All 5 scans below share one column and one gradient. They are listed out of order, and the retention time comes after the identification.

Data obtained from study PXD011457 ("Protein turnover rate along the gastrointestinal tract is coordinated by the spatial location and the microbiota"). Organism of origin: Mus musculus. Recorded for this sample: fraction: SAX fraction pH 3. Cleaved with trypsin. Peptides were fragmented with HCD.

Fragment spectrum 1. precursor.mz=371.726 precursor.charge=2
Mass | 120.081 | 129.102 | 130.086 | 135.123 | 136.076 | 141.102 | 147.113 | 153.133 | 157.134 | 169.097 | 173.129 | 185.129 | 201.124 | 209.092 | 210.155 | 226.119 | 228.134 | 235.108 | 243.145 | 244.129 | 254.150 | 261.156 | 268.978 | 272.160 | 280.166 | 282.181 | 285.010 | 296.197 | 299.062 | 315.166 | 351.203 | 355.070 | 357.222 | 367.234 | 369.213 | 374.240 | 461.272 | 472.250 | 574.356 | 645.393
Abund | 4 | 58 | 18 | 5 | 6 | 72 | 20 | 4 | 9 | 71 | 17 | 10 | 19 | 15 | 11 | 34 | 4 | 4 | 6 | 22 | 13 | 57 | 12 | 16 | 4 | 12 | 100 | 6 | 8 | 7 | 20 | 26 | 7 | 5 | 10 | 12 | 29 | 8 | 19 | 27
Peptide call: PAISINK
Probability: 99%
Identified fragments: 147.113 [y1 +K] | 261.156 [y2 +N] | 374.240 [y3 +I] | 461.272 [y4 +S] | 574.356 [y5 +I] | 645.393 [y6 +A] | 169.097 [b2 +PA] | 282.181 [b3 +I] | 369.213 [b4 +S] | 129.102 [y1-H2O] | 130.086 [y1-NH3] | 243.145 [y2-H2O] | 244.129 [y2-NH3] | 351.203 [b4-H2O] | 141.102 [a2] | 157.134 [AI-CO internal] | 173.129 [IS-CO internal] | 185.129 [AI internal] | 201.124 [IS internal] | 228.134 [IN internal] | 254.150 [AIS-H2O internal] | 272.160 [AIS internal] | 315.166 [SIN internal]
tR = 13.0 min

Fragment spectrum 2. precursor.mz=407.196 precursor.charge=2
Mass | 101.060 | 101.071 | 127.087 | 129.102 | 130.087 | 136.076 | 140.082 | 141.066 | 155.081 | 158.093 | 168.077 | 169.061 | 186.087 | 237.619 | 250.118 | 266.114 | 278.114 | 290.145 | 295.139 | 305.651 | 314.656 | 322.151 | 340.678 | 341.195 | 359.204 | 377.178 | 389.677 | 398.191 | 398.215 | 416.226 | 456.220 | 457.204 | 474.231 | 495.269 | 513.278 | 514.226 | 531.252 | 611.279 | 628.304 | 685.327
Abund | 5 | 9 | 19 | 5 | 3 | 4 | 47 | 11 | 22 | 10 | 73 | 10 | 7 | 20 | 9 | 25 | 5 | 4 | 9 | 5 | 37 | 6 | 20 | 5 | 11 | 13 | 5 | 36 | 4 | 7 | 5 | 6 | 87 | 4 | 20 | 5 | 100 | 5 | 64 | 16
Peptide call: QGPGPSRD
Probability: 99%
Identified fragments: 290.145 [y2 +RD] | 377.178 [y3 +S] | 474.231 [y4 +P] | 237.619 [y4²⁺] | 531.252 [y5 +G] | 628.304 [y6 +P] | 314.656 [y6²⁺] | 685.327 [y7 +G] | 186.087 [b2 +QG] | 340.678 [b7²⁺] | 456.220 [y4-H2O] | 457.204 [y4-NH3] | 514.226 [y5-NH3] | 611.279 [y6-NH3] | 305.651 [y6-H2O²⁺] | 168.077 [b2-H2O] | 169.061 [b2-NH3] | 266.114 [b3-NH3] | 322.151 [b4-H2O] | 101.071 [a1] | 158.093 [a2] | 398.191 [p-H2O²⁺] | 127.087 [GP-CO internal] | 155.081 [GP internal] | 341.195 [PSR internal] | 398.215 [GPSR internal] | 495.269 [PGPSR internal]
tR = 4.7 min

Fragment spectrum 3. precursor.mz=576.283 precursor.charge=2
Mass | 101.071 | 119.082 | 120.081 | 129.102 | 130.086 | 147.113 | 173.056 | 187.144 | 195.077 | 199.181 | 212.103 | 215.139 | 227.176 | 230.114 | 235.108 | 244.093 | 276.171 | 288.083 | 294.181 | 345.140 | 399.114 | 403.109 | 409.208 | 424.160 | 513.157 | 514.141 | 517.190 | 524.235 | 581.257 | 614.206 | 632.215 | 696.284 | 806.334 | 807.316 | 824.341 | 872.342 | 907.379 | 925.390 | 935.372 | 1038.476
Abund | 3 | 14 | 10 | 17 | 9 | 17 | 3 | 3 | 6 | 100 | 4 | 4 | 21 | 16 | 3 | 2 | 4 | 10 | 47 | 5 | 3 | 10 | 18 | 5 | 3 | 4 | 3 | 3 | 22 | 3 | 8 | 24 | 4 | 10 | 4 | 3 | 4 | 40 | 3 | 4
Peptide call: IITQDGDN[Deamidated]FK
Probability: 99%
Identified fragments: 147.113 [y1 +K] | 294.181 [y2 +F] | 409.208 [y3 +N[Deamidated]] | 524.235 [y4 +D] | 581.257 [y5 +G] | 696.284 [y6 +D] | 824.341 [y7 +Q] | 925.390 [y8 +T] | 1038.476 [y9 +I] | 227.176 [b2 +II] | 129.102 [y1-H2O] | 130.086 [y1-NH3] | 276.171 [y2-H2O] | 806.334 [y7-H2O] | 807.316 [y7-NH3] | 907.379 [y8-H2O] | 199.181 [a2] | 173.056 [DG internal] | 187.144 [IT-CO internal] | 212.103 [TQ-H2O internal] | 215.139 [IT internal] | 230.114 [TQ internal] | 244.093 [QD internal] | 288.083 [DGD internal] | 345.140 [TQD internal] | 403.109 [DGDN[Deamidated] internal] | 101.071 [imm Q] | 120.081 [imm F]
tR = 21.6 min

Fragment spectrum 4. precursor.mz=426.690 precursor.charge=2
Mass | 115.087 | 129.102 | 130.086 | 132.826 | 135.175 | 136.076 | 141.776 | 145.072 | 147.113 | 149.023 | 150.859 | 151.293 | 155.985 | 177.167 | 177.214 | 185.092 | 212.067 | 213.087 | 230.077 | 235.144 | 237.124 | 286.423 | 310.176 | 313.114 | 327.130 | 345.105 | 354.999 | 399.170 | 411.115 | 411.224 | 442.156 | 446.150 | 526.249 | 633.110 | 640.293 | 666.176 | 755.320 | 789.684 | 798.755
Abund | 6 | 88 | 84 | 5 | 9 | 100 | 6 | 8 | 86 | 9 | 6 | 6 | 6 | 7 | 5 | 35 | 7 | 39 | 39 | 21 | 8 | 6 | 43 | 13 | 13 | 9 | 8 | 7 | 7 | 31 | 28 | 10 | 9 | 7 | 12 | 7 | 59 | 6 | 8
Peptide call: PDNDTYK
Probability: 99%
Identified fragments: 147.113 [y1 +K] | 310.176 [y2 +Y] | 411.224 [y3 +T] | 526.249 [y4 +D] | 640.293 [y5 +N] | 755.320 [y6 +D] | 213.087 [b2 +PD] | 327.130 [b3 +N] | 442.156 [b4 +D] | 129.102 [y1-H2O] | 130.086 [y1-NH3] | 185.092 [a2] | 230.077 [DN internal] | 345.105 [DND internal] | 446.150 [DNDT internal] | 136.076 [imm Y]
tR = 4.9 min

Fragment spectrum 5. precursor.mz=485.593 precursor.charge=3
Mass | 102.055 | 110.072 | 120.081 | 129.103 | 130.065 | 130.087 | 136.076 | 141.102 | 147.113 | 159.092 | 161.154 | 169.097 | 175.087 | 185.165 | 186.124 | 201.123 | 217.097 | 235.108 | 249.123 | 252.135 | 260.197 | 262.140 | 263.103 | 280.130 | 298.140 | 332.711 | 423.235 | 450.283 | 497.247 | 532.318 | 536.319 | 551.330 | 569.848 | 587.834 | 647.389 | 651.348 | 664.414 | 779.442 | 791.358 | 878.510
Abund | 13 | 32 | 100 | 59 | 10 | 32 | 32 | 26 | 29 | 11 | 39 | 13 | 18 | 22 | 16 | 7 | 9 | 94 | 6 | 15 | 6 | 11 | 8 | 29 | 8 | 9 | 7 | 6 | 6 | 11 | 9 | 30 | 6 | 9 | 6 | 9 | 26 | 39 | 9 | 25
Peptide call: DFEK[Carbamidomethyl]VDLTRFK
Probability: 90%
Identified fragments: 147.113 [y1 +K] | 450.283 [y3 +RF] | 551.330 [y4 +T] | 664.414 [y5 +L] | 332.711 [y5²⁺] | 779.442 [y6 +D] | 878.510 [y7 +V] | 532.318 [y8²⁺ +K[Carbamidomethyl]] | 263.103 [b2 +DF] | 791.358 [b6] | 129.103 [y1-H2O] | 130.087 [y1-NH3] | 647.389 [y5-NH3] | 587.834 [y9-H2O²⁺] | 280.130 [b4-H2O²⁺] | 235.108 [a2] | 102.055 [imm E] | 120.081 [imm F]
tR = 45.3 min